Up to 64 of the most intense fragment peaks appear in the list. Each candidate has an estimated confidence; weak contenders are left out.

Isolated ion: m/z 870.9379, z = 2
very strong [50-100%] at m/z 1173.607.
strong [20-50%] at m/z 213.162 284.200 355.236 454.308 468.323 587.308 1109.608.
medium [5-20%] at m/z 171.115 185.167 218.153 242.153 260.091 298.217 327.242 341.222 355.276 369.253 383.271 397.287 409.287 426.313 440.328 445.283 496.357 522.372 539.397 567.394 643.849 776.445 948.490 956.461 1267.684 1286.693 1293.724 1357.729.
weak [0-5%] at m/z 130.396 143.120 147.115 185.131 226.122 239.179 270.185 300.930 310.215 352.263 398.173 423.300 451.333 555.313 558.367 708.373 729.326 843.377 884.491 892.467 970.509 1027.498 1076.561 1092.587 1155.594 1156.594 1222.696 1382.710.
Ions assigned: b3+ 260.091; y5+ 708.373; y7+ 970.509; y10+ 1267.684; y11+ 1382.710
Call: SGDVDPSLVYYIQER
Match probability: 90%
Next best: none
Chemical formula: C77H117N19O27; Precursor error: +14.1 ppm; Matched intensity: 4%; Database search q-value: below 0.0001; Observed mass: 1739.861 Da; Order not fixed by the main ion series: S1-D3, P6-L8, V9-Y10, Y11-R15

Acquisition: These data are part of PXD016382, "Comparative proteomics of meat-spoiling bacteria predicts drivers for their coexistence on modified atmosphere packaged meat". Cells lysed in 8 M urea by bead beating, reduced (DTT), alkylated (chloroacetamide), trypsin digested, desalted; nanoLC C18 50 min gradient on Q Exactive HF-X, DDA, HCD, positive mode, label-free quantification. Experimental condition: material: bacterial cells; medium: meat simulation medium; time: exponential growth phase. The proteins were cleaved with trypsin. Instrument: Q Exactive HF-X (fragmentation by HCD).